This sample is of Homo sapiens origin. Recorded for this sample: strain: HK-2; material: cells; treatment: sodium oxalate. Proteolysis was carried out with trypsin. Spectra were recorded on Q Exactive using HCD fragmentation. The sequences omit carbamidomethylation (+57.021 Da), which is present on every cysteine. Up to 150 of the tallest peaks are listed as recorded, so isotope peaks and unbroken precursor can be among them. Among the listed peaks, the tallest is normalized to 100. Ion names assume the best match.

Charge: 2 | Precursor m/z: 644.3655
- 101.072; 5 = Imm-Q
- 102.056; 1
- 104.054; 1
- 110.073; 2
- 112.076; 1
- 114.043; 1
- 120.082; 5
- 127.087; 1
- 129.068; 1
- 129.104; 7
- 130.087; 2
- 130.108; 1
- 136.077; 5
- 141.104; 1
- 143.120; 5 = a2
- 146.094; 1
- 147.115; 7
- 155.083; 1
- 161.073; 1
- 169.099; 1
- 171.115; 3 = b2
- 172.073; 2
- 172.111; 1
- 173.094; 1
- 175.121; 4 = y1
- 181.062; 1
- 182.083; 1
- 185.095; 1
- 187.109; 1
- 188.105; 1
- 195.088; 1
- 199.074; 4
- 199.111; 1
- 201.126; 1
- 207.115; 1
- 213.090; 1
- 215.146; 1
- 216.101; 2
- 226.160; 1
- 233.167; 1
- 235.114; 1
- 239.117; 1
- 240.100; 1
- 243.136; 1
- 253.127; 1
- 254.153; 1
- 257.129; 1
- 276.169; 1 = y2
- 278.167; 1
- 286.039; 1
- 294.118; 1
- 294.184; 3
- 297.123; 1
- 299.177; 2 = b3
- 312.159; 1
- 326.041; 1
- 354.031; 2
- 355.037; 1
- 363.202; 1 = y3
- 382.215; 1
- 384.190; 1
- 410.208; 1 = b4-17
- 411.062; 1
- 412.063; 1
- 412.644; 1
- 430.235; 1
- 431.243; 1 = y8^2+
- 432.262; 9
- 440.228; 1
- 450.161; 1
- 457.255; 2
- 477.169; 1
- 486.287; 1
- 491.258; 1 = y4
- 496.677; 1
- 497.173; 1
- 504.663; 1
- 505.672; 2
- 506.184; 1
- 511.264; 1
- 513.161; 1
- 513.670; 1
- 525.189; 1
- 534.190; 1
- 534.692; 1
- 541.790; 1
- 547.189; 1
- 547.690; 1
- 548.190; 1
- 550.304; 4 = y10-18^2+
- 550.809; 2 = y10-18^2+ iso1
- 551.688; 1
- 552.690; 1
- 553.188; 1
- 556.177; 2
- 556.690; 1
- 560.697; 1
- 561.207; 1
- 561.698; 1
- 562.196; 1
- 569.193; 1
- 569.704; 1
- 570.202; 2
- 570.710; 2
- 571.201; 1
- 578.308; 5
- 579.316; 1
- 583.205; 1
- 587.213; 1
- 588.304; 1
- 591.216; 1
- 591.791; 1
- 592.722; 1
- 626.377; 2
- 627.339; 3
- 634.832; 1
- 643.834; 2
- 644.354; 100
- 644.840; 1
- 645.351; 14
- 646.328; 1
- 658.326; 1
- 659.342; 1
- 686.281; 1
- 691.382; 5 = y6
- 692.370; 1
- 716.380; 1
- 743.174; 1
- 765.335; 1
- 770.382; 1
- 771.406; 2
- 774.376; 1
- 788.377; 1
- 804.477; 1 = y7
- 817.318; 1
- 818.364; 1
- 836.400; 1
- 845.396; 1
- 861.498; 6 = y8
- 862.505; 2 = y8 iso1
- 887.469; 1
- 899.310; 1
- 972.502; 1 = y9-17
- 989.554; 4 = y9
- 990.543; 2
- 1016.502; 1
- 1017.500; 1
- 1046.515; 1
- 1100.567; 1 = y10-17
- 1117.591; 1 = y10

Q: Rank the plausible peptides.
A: GIQQGLLSQSTR (firm, 99%)

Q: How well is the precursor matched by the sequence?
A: The theoretical value, m/z 644.3544, yields a relative error of +17.2 ppm.

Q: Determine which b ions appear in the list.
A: b2 and b3.